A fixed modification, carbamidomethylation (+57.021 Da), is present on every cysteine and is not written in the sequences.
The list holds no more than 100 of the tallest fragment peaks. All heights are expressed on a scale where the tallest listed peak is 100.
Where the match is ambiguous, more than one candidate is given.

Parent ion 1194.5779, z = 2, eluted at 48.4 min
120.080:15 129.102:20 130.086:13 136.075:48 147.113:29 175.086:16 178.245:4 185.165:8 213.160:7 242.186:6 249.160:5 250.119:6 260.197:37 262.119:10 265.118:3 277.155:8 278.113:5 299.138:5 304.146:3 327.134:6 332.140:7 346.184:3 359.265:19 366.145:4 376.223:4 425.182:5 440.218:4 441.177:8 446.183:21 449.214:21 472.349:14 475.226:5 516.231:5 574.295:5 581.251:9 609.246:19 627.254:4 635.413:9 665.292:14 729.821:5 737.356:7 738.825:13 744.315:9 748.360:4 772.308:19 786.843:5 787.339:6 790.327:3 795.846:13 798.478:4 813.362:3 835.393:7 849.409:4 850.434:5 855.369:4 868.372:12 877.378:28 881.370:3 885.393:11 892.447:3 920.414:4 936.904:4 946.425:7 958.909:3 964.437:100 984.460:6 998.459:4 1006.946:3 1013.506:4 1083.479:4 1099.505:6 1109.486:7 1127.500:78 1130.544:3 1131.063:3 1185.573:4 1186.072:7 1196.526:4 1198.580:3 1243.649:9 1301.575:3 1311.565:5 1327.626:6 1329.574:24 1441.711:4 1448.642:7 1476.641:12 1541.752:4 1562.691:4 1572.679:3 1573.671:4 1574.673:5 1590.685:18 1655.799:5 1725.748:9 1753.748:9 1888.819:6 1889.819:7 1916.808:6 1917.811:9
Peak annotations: b8 (964.437); b9 (1127.500); Y immonium (136.075); y2 (260.197); y1 (147.113); b13²⁺ (877.378); b10 (1329.574); b3 (449.214); y1-H2O (129.102); y3 (359.265); b12 (1590.685); F immonium (120.080); y4 (472.349); b10²⁺ (665.292); b11²⁺ (738.825); y1-NH3 (130.086); b12²⁺ (795.846); b13-H2O²⁺ (868.372); b11 (1476.641); FN internal (262.119); b13 (1753.748); y5 (635.413); a13 (1725.748); b14 M+1 (1917.811); NYY internal (441.177); YL internal (277.155); LV-CO internal (185.165); a11 (1448.642); a14 M+1 (1889.819); b9-H2O (1109.486); LV internal (213.160); parent-NH3²⁺ (1186.072); b8-H2O (946.425); YY internal (327.134); y2-H2O (242.186); NY-CO internal (250.119); a9 (1099.505); b14 (1916.808); b12-NH3²⁺ (787.339); a14 (1888.819); b10-H2O (1311.565); b11-H2O²⁺ (729.821); FNY internal (425.182); YY-CO internal (299.138); NY internal (278.113); PTTTD internal (516.231); b12-NH3 M+1 (1574.673); YL-CO internal (249.160); b12-H2O²⁺ (786.843); b6 (748.360); YLV internal (376.223); b7 (849.409); YYL internal (440.218); a12 (1562.691); b12-NH3 (1573.671); YW[+15.9949]FN internal (627.254); y6 (798.478); parent-H2O²⁺ (1185.573); YW[+15.9949] internal (366.145); a2 (265.118); b14²⁺ (958.909); b12-H2O (1572.679); a10 (1301.575); b15-NH3²⁺ (1006.946)
Proposed sequence: EYRPTTTDYW[+15.9949]FNYYLVLK - strong, 90%
Modified residues: oxidation on W10 | Elemental formula: C115H158N24O32 | Calculated monoisotopic mass: 2387.1474 Da | Precursor error: -2.6 ppm | Share of listed intensity explained: 77% | Bond coverage: 13 of 17 | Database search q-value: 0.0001 | Observed mass: 2387.141 Da

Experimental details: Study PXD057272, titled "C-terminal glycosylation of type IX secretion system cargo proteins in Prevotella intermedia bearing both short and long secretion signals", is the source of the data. The sample material stems from Prevotella intermedia ATCC 25611 = DSM 20706. Conditions of this sample: strain: ATCC 25611; medium: brain-heart infusion and tryptic soy broth with hemin, vitamin K and cysteine; time: 24 h growth. Protease used: trypsin. The experiment used Orbitrap Fusion Lumos as its mass spectrometer.